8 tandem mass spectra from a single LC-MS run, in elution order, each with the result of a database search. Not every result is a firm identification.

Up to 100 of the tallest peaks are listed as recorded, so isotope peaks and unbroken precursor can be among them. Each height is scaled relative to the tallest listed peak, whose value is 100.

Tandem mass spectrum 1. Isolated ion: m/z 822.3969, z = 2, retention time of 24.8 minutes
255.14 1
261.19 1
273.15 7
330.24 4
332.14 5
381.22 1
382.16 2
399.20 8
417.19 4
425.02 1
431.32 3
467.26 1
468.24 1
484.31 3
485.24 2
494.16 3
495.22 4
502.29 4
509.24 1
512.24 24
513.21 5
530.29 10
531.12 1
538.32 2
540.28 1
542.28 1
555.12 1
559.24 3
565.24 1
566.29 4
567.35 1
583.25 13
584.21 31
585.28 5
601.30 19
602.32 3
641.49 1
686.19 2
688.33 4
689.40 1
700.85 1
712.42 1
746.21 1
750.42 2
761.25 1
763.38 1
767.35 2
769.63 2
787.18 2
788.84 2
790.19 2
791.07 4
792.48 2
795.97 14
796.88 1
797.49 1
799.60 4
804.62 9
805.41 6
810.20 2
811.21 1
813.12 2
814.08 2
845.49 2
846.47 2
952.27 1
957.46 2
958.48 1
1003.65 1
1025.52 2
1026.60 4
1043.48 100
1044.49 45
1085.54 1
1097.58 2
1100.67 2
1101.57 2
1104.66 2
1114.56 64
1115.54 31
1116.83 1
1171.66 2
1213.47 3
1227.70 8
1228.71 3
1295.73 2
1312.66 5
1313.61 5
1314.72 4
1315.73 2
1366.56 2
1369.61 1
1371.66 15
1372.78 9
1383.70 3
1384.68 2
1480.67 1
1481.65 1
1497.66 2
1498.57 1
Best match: (+57.02)-SQGSIAPEEEQVANK
Estimated confidence: more likely than not
Precursor neutral mass: 1642.779 Da
Matched peaks: 332.14 -> y3; 431.32 -> y4; 559.24 -> y5; 688.33 -> y6; 1043.48 -> y9; 1114.56 -> y10; 1227.70 -> y11; 1371.66 -> y13; 273.15 -> b2; 330.24 -> b3; 417.19 -> b4; 530.29 -> b5; 601.30 -> b6; 1213.47 -> b11; 1312.66 -> b12; 1383.70 -> b13; 1497.66 -> b14; 1026.60 -> y9-NH3; 399.20 -> b4-H2O; 512.24 -> b5-H2O; 583.25 -> b6-H2O; 584.21 -> b6-NH3; 502.29 -> a5; 531.12 -> b5 isotope; 585.28 -> b6-NH3 isotope; 602.32 -> b6 isotope; 689.40 -> y6 isotope; 1044.49 -> y9 isotope; 1115.54 -> y10 isotope; 1228.71 -> y11 isotope; 1313.61 -> b12 isotope; 1372.78 -> y13 isotope; 1384.68 -> b13 isotope; 1498.57 -> b14 isotope

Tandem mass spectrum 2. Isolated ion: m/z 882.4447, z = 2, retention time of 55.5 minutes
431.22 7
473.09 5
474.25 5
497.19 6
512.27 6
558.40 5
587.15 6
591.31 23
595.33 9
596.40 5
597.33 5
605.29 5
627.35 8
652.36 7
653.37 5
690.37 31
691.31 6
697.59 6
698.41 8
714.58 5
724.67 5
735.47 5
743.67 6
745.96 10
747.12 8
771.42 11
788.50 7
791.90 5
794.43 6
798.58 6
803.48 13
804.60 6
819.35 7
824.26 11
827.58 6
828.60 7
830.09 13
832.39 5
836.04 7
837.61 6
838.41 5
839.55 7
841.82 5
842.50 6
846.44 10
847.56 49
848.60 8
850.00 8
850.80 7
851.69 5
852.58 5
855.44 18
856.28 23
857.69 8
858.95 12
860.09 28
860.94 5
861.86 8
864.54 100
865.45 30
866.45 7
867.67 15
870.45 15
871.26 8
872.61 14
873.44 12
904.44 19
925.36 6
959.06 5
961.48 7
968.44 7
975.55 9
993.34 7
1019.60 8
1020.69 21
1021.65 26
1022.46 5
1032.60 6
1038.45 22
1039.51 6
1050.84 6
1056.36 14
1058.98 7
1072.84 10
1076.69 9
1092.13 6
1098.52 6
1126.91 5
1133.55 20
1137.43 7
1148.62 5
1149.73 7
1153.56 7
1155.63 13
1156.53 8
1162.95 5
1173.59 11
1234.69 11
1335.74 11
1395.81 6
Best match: (+57.02)-EELTTGTATIVC(+57.02)VANK
Estimated confidence: about even
Could also be: EE(+57.02)LTTGTATIVC(+57.02)VANK [less likely]; E(+57.02)ELTTGTATIVC(+57.02)VANK [less likely]
These differ only in where the modification sits.
Precursor neutral mass: 1762.875 Da
Matched peaks (top candidate): 431.22 -> y4; 591.31 -> y5; 690.37 -> y6; 803.48 -> y7; 904.44 -> y8; 975.55 -> y9; 1076.69 -> y10; 1133.55 -> y11; 1234.69 -> y12; 1335.74 -> y13; 961.48 -> b9; 1173.59 -> b11; 512.27 -> b4-H2O; 771.42 -> b7-H2O; 1155.63 -> b11-H2O; 832.39 -> a8; 691.31 -> y6 isotope; 804.60 -> y7 isotope; 1156.53 -> b11-H2O isotope

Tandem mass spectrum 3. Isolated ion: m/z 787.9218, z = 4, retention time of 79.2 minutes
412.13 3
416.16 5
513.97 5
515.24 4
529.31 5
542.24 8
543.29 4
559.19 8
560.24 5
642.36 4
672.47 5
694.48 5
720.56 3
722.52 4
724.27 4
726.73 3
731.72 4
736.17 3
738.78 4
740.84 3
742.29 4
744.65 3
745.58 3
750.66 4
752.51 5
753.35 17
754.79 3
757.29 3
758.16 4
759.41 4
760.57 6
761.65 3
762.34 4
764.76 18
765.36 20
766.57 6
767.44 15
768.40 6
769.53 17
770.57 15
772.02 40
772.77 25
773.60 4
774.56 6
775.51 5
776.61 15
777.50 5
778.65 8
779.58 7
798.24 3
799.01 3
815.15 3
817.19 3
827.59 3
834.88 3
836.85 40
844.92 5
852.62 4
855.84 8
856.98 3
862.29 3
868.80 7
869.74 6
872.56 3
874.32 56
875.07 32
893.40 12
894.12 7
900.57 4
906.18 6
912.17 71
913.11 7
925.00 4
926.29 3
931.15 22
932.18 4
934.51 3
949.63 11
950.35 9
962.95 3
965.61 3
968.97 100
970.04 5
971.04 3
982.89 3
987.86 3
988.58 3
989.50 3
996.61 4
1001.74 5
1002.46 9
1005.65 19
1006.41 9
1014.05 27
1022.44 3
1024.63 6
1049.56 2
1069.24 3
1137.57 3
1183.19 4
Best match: (+57.02)-STGLILDSGATHTTAIPVHDGYVLQQGIVK
Estimated confidence: about even
Precursor neutral mass: 3147.658 Da
Matched peaks: 672.47 -> y6; 769.53 -> y22+++; 836.85 -> y24+++; 874.32 -> y25+++; 949.63 -> y27+++; 1002.46 -> y29+++; 529.31 -> b5; 642.36 -> b6; 931.15 -> b27+++; 767.44 -> y7-H2O; 1014.05 -> b20-H2O++; 912.17 -> y26+++ or b26+++; 968.97 -> y28+++ or b28+++; 768.40 -> y7-H2O isotope

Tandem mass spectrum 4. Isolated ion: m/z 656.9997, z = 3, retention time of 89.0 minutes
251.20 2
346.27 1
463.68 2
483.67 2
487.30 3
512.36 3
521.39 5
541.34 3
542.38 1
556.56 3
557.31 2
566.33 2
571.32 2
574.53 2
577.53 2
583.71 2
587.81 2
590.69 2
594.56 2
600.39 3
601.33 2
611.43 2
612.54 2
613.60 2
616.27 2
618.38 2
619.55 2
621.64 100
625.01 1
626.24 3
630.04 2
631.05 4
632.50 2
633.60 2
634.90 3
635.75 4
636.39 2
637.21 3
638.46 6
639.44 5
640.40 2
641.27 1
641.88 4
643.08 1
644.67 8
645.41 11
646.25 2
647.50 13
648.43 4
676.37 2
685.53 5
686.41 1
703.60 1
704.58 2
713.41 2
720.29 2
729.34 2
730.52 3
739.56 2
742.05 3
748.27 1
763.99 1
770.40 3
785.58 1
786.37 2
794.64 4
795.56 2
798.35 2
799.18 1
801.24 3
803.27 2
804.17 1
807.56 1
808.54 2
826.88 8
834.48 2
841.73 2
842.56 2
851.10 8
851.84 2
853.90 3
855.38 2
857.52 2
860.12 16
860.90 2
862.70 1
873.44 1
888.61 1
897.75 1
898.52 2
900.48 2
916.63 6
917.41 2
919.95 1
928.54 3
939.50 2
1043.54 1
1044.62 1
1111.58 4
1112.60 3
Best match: HLLQAPLDDAQEILQAR with a calcium ion in place of two protons (+37.947 Da) (unlocalised)
Estimated confidence: highly likely
Precursor neutral mass: 1967.977 Da
Matched peaks: 487.30 -> y4; 600.39 -> y5; 729.34 -> y6; 928.54 -> y8; 860.12 -> y15++; 916.63 -> y16++; 251.20 -> b2; 463.68 -> b8++; 521.39 -> b9++; 685.53 -> b12++; 742.05 -> b13++; 851.10 -> y15-H2O++

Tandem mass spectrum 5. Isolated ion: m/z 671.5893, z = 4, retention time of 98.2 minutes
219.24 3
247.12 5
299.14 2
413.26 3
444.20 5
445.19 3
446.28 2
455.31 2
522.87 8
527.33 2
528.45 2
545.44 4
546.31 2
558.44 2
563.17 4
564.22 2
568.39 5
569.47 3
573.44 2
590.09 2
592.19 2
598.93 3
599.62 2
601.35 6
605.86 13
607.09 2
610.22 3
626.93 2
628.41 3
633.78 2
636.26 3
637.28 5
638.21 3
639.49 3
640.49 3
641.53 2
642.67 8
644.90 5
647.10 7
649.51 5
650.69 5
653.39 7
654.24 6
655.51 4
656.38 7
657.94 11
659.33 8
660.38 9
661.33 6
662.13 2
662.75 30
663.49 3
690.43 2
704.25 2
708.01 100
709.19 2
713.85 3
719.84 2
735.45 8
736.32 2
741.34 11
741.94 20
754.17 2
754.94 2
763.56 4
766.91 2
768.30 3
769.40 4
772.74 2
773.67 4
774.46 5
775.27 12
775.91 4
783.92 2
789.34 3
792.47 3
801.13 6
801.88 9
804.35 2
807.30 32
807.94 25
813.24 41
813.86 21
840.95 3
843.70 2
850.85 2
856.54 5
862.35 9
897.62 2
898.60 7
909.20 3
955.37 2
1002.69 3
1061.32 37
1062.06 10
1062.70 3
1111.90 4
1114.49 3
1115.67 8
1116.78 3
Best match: VFNTTPDDLDLHVIYDVSH(+57.02)NIAK
Estimated confidence: less likely
Could also be: VFNTTPDDLD(+57.02)LHVIYDVSHNIAK [less likely]; VFNTTPDDLDLH(+57.02)VIYDVSHNIAK [less likely]
These differ only in where the modification sits.
Precursor neutral mass: 2682.328 Da
Matched peaks (top candidate): 639.49 -> y5; 522.87 -> y13+++; 1061.32 -> y18++; 708.01 -> y18+++; 813.24 -> y21+++; 247.12 -> b2; 563.17 -> b5; 660.38 -> b6; 775.27 -> b7 or y20+++; 862.35 -> y22+++ or a8; 564.22 -> b5 isotope

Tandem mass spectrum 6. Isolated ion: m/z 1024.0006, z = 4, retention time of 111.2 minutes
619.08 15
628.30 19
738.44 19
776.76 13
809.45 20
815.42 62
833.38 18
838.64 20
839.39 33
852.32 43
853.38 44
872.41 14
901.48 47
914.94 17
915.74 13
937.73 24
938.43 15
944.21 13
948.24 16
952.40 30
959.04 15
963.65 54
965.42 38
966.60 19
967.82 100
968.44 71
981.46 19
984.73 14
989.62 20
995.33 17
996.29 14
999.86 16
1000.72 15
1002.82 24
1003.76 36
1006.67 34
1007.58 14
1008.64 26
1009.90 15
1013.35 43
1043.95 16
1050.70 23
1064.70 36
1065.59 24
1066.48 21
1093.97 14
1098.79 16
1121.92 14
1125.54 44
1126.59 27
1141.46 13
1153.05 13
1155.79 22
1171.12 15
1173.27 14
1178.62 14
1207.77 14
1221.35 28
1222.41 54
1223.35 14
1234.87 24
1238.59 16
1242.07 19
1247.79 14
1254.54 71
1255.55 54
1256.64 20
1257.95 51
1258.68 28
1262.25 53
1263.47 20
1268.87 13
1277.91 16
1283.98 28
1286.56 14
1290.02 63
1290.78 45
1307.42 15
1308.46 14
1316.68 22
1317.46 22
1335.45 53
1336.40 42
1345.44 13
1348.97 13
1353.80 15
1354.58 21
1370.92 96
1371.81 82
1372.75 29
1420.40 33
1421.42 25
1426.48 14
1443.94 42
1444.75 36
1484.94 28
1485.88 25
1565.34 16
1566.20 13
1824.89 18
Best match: IIPTLEEGLQLPSPTATSQLPLESDAVEC(+57.02)LNYQHYK with a calcium ion in place of two protons (+37.947 Da); the site is not settled
Estimated confidence: about even
Precursor neutral mass: 4091.973 Da
Matched peaks: 738.44 -> y5; 852.32 -> y6; 965.42 -> y7; 1125.54 -> y8; 1254.54 -> y9; 901.48 -> y23+++; 1443.94 -> y25++; 853.38 -> b8; 1335.45 -> b25++; 1370.92 -> b26++; 1420.40 -> b27++; 1484.94 -> b28++; 1093.97 -> b21++ or y29-H2O+++; 966.60 -> y7 isotope; 1126.59 -> y8 isotope; 1255.55 -> y9 isotope

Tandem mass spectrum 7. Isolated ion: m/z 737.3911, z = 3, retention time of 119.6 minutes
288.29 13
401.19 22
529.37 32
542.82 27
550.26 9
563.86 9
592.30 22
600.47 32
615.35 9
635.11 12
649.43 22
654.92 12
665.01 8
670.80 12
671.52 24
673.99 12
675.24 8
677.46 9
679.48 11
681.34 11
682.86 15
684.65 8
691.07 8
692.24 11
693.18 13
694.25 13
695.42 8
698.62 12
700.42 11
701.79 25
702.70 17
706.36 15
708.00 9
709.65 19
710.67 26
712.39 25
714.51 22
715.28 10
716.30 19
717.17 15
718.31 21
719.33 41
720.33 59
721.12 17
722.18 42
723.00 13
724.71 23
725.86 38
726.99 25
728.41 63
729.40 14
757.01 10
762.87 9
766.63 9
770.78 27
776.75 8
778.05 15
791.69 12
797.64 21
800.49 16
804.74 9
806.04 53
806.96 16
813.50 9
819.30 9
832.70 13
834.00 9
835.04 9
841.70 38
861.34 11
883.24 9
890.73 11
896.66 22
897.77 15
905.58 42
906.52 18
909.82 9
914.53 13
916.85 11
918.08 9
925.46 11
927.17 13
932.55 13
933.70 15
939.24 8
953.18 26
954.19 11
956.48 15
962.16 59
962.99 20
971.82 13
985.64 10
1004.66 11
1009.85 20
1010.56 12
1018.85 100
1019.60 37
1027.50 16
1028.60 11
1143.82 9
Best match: (+57.02)-HILGFDTGDAVLNEAAQILR
Estimated confidence: about even
Could also be: HILGFDTGD(+57.02)AVLNEAAQILR [less likely]
These differ only in where the modification sits.
Precursor neutral mass: 2209.151 Da
Matched peaks (top candidate): 288.29 -> y2; 529.37 -> y4; 600.47 -> y5; 671.52 -> y6; 800.49 -> y7; 914.53 -> y8; 563.86 -> y10++; 542.82 -> b10++; 806.04 -> b15++; 841.70 -> b16++; 905.58 -> b17++; 962.16 -> b18++; 1018.85 -> b19++

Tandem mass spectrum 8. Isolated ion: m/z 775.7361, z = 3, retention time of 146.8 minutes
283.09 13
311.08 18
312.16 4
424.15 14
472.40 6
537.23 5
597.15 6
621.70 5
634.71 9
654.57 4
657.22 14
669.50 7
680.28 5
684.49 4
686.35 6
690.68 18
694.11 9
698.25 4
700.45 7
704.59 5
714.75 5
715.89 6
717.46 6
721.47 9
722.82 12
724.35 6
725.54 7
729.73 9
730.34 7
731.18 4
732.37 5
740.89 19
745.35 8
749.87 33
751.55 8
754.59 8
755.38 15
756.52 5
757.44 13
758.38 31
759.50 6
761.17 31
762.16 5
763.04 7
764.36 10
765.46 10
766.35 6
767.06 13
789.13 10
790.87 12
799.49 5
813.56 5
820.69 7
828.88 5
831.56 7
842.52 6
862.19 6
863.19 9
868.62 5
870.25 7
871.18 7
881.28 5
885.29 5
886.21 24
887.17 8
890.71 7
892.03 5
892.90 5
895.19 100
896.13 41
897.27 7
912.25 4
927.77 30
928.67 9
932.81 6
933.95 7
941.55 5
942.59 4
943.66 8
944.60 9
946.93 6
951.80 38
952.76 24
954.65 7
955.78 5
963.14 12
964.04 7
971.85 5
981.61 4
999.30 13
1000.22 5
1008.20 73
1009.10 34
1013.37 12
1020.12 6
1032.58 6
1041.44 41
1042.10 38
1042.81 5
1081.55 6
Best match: unassigned
Precursor neutral mass: 2324.186 Da

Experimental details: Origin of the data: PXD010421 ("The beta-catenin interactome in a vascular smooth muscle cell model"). The sample under study is from Rattus norvegicus. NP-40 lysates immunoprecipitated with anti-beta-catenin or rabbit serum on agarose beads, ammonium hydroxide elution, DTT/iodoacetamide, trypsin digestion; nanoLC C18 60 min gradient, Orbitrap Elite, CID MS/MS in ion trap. enzyme=trypsin. Instrument: LTQ Orbitrap Elite, CID. The fragment scans are low resolution (about ±0.5 m/z).